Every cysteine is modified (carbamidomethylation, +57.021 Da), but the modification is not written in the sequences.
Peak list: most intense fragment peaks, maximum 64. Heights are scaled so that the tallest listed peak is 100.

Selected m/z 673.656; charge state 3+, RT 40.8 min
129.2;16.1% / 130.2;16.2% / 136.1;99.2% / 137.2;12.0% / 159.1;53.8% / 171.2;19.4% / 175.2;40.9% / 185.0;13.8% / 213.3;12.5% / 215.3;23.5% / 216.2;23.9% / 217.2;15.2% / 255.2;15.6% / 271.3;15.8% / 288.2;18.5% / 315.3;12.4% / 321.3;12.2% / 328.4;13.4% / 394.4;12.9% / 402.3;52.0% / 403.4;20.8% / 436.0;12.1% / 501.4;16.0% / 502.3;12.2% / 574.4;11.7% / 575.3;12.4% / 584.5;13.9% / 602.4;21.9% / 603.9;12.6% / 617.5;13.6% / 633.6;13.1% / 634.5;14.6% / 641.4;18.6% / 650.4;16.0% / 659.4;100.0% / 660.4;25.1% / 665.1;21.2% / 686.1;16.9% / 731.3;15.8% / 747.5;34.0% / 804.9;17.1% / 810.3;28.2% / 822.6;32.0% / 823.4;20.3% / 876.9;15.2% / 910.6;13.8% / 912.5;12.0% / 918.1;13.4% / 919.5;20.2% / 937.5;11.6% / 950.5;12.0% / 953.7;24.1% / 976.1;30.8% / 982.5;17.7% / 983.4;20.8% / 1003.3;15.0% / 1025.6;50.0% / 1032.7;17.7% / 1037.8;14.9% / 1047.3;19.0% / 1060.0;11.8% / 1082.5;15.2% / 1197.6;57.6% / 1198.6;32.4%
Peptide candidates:
1. LTNRFDYDGDYGTVLNR (0.99)
Cleavages seen: 12 of 16
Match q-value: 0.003
From protein: NAD-dependent dehydratase (C7K08_02285, A0A2P7EH29)
Protein positions: 234-250
Measured neutral mass: 2017.946 Da
Stretches of unproven order: N3-D6, L15-N16
Interpreted peaks:
- y1, 175.2
- y3, 402.3
- y4, 501.4
- y5, 602.4
- y6, 659.4
- y7, 822.6
- y8, 937.5
- y16^2, 953.7
- b2, 215.3
- b6, 747.5
- b7, 910.6
- b8, 1025.6
- b9, 1082.5
- b10, 1197.6
- y8-18, 919.5
- Y immonium, 136.1
- y6 M+1, 660.4
- b10 M+1, 1198.6

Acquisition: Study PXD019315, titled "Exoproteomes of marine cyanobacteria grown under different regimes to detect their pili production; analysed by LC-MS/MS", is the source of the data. Organism of origin: Synechococcus sp. Digested with trypsin. Fragmentation by HCD; spectra measured on Orbitrap Fusion. Fragment tolerance: 0.5 m/z.